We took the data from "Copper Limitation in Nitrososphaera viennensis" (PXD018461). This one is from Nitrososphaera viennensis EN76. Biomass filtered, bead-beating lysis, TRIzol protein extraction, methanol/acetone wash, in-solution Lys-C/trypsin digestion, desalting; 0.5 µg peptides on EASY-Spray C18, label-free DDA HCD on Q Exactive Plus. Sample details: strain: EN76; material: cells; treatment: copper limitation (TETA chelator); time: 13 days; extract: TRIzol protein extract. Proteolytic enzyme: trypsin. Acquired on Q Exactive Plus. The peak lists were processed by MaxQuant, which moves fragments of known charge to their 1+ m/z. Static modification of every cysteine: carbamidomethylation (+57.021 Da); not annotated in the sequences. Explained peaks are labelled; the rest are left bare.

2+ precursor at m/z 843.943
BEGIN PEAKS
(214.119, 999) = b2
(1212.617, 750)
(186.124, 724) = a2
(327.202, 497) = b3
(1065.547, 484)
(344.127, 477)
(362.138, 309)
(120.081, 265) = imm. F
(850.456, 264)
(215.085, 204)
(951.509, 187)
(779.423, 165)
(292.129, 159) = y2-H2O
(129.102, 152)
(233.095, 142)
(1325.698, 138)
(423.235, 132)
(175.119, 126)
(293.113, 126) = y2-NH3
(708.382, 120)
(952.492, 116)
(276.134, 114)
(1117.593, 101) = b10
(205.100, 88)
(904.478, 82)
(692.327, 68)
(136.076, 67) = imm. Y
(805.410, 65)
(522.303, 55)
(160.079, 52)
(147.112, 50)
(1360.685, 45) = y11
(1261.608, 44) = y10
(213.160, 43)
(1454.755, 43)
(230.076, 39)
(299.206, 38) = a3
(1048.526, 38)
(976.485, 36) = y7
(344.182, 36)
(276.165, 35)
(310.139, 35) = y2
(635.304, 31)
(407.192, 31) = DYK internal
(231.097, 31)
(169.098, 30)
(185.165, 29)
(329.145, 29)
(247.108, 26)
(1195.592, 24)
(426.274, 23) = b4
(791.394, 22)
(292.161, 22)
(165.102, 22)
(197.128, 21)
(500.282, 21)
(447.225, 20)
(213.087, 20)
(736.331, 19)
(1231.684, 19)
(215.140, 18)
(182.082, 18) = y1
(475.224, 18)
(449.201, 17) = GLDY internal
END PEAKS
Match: NVIVGLDYKDIFQY (very strong)
Modifications: none
Bonds covered: 7 of 13
Species: Nitrososphaera viennensis
Measured neutral mass: 1685.871 Da
Order not shown by the fragments: N1-V2, G5-D7, Y8-D10, I11-F12